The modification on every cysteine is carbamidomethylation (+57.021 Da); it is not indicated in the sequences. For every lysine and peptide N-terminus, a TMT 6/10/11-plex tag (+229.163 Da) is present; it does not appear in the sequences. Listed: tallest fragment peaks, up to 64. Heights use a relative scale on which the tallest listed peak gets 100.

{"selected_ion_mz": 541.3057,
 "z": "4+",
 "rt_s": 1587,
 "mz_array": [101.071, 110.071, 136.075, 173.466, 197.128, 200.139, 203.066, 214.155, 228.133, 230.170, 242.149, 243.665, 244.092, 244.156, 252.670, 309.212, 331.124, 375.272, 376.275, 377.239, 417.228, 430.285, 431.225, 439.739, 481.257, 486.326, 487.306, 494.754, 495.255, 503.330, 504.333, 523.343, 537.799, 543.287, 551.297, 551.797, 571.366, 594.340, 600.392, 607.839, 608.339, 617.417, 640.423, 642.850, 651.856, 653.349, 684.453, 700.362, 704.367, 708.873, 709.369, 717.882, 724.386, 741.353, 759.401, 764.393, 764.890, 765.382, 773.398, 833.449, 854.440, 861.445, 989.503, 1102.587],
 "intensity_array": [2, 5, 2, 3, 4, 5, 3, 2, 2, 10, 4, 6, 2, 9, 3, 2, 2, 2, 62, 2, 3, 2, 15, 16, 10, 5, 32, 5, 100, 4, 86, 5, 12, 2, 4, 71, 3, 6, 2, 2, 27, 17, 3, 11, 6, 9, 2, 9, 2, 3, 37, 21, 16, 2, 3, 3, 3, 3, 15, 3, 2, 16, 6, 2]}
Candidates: {"FFEAHQIISDQLQK": 0.99}
Molecular formula: C94[13C]8H158N22[15N]2O27 | Monoisotopic mass: 2161.1937 Da | Precursor mass error: -0.0 ppm | Intensity explained: 82% | Bond coverage: 12 of 13 | Protein's organism: Chaetomium thermophilum | Measured neutral mass: 2161.194 Da | Order not fixed by the main ion series: F2-E3
Interpreted peaks:
| m/z | ion |
|---|---|
| 376.275 | y(1) |
| 504.333 | y(2) |
| 252.670 | y(2)++ |
| 617.417 | y(3) |
| 309.212 | y(3)++ |
| 377.239 | b(1) |
| 653.349 | b(3) |
| 724.386 | b(4) |
| 861.445 | b(5) |
| 431.225 | b(5)++ |
| 989.503 | b(6) |
| 495.255 | b(6)++ |
| 1102.587 | b(7) |
| 551.797 | b(7)++ |
| 608.339 | b(8)++ |
| 651.856 | b(9)++ |
| 709.369 | b(10)++ |
| 773.398 | b(11)++ |
| 486.326 | y(2)-H2O |
| 487.306 | y(2)-NH3 |
| 244.156 | y(2)-NH3++ |
| 600.392 | y(3)-NH3 |
| 543.287 | b(7)-NH3++ |
| 642.850 | b(9)-H2O++ |
| 700.362 | b(10)-H2O++ |
| 764.393 | b(11)-H2O++ |
| 764.890 | b(11)-NH3++ |
| 833.449 | a(5) |
| 203.066 | internal SD |
| 214.155 | internal QI-CO |
| 242.149 | internal QI |
| 244.092 | internal DQ |
| 331.124 | internal SDQ |
| 101.071 | immonium Q |
| 110.071 | immonium H |
| 230.170 | whole tag |

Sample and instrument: The biological material was derived from Thermochaetoides thermophila. The sample: strain: CGMCC 3.17990; material: mycelium; medium: CCM medium; time: 3 days growth; temperature: 30, 50 and 55 °C mixed in one TMT set; fraction: 13. Proteolytic enzyme: trypsin. MS/MS on Q Exactive Plus, fragmentation by HCD.